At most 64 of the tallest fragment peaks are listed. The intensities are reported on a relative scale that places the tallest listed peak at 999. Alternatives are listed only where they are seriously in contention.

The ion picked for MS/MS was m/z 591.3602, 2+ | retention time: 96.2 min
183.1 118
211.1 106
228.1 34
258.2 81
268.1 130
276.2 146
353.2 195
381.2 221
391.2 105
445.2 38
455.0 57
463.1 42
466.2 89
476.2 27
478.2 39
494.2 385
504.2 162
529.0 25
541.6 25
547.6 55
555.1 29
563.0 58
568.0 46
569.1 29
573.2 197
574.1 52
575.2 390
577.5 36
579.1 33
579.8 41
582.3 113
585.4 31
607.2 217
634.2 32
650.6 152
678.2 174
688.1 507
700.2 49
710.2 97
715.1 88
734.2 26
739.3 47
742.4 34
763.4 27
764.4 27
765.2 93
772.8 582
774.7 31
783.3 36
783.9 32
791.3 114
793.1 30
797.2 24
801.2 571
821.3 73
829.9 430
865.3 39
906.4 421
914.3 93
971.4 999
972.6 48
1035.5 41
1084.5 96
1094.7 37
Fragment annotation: 183.1 = a2, 211.1 = b2, 268.1 = b3, 276.2 = y2, 353.2 = a4, 381.2 = b4, 391.2 = y3, 466.2 = a5, 476.2 = b5-H2O, 494.2 = b5, 504.2 = y4, 575.2 = y5, 582.3 = precursor-H2O^2, 607.2 = b6, 678.2 = b7, 688.1 = y6, 763.4 = a8, 783.3 = y7-H2O, 791.3 = b8, 801.2 = y7, 906.4 = b9, 914.3 = y8, 971.4 = y9, 972.6 = y9 13C, 1035.5 = b10, 1084.5 = y10
Best candidate: PLGLLIALDEK
Probability: 0.99
Other contenders: -
Theoretical neutral mass: 1180.7067 Da | Mass error: -0.7 ppm | Matched intensity: 66% | Bond coverage: 10 of 10 | From protein: Sucrase-isomaltase, intestinal (Mgam, A0A571BF69) | Residues: 1706-1716 | Order not fixed by the main ion series: none

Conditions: Digestion was done with trypsin. The fragmentation method was CID, and the measurements were made on Orbitrap Fusion Lumos. Fragment tolerance: 0.5 m/z.